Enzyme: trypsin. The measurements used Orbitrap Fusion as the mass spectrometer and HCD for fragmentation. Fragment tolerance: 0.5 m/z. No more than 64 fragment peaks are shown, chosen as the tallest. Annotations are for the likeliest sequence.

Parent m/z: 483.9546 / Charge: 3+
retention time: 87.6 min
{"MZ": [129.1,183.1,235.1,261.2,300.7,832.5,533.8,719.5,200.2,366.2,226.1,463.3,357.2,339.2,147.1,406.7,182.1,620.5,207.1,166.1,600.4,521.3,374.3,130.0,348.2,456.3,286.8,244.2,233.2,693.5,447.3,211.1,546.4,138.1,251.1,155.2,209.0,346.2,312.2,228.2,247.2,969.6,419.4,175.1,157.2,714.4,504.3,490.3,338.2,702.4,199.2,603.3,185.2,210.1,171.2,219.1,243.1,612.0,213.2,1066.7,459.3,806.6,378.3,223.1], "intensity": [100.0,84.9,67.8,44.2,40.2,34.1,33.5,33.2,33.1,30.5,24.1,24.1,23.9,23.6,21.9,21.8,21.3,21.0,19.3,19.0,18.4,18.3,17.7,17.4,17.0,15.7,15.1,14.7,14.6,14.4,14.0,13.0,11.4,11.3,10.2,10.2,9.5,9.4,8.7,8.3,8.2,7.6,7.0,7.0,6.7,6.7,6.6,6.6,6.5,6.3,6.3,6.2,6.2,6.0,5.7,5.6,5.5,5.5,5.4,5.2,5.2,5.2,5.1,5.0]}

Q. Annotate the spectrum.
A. {"147.1": "y1", "261.2": "y2", "374.3": "y3", "521.3": "y4", "620.5": "y5", "719.5": "y6", "832.5": "y7", "969.6": "y8", "1066.7": "y9", "533.8": "y9^2+", "612.0": "y11^2+", "228.2": "b2", "129.1": "y1-H2O", "243.1": "y2-H2O", "244.2": "y2-NH3", "504.3": "y4-NH3", "211.1": "b2-NH3", "463.3": "b5-H2O", "600.4": "b6-H2O", "300.7": "b6-H2O^2+", "714.4": "b7-NH3", "406.7": "b8-H2O^2+", "456.3": "b9-H2O^2+", "200.2": "a2", "357.2": "y3-NH3 or b7-H2O^2+", "366.2": "b7^2+ or b4-H2O"}

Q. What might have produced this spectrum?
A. QVGVPHLVVFLNK
How sure: 99%
Close rivals: none found

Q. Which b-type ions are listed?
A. b2.

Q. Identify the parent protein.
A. Elongation factor Tu (tufA, B7FC96), residues 38 to 50.

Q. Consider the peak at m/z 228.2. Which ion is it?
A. At m/z 228.2 the ion is b2, which denotes the first 2 residues (QV), charge 1+.